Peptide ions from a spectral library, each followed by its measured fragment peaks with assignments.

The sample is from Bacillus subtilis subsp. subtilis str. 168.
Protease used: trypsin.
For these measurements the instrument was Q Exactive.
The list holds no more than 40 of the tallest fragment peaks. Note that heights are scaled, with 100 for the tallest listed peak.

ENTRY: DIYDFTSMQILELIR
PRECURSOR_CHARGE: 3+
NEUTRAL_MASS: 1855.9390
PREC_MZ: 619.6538
mz,Height %,Ion
104.053,15,imm M
120.081,27,imm F
128.752,4,
136.076,34,imm Y
138.524,4,
141.102,8,
148.718,4,
150.989,4,
156.102,10,
175.119,16,y1
183.111,5,
201.124,100,a2
215.139,4,internal LE-CO
224.040,11,
229.119,20,b2
235.336,4,
243.133,5,internal LE
249.124,4,internal FT
271.173,5,y2-NH3
279.097,12,internal YD
288.202,9,y2
378.139,5,
401.287,18,y3
530.328,26,y4
643.416,47,y5
756.496,31,y6
785.494,5,
884.562,12,y7
1102.618,11,y9
ID confidence: 99%

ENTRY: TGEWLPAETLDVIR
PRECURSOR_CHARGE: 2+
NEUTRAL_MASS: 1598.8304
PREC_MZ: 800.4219
mz,Height %,Ion
159.077,6,b2
159.092,22,imm W
175.119,6,y1
179.120,2,
183.148,3,
272.175,4,
288.118,20,b3
304.880,4,
316.126,6,internal EW
356.182,9,
373.149,3,internal GEW
387.271,6,y3
401.202,3,
446.201,2,a4
474.198,16,b4
542.264,6,
559.283,5,a5
569.272,2,b5-H2O
587.282,8,b5
716.437,2,y6
764.164,2,
1013.566,100,y9
1015.557,2,
1126.644,6,y10
1131.207,2,
ID confidence: 99%

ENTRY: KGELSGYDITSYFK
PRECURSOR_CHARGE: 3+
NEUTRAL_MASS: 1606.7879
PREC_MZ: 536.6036
mz,Height %,Ion
110.072,5,
119.050,3,
120.081,20,imm F
129.103,17,y1-H2O
130.086,4,y1-NH3
131.794,4,
136.076,100,imm Y
147.077,3,
147.113,12,y1
167.056,4,
173.128,44,internal LS-CO
175.119,5,
186.124,7,b2
192.102,26,
193.900,3,
201.124,24,internal LS
204.134,11,
224.042,5,
229.119,6,internal DI
237.122,19,
251.103,3,internal SY
265.787,3,
294.181,8,y2
299.062,15,
315.203,15,
317.218,11,
415.034,4,
457.244,3,y3
463.223,3,
544.276,7,y4
572.300,6,b6
644.356,4,
645.328,14,y5
660.363,7,
759.391,6,
807.425,9,
850.394,12,b8
872.471,10,
873.460,3,
908.466,4,
ID confidence: 99%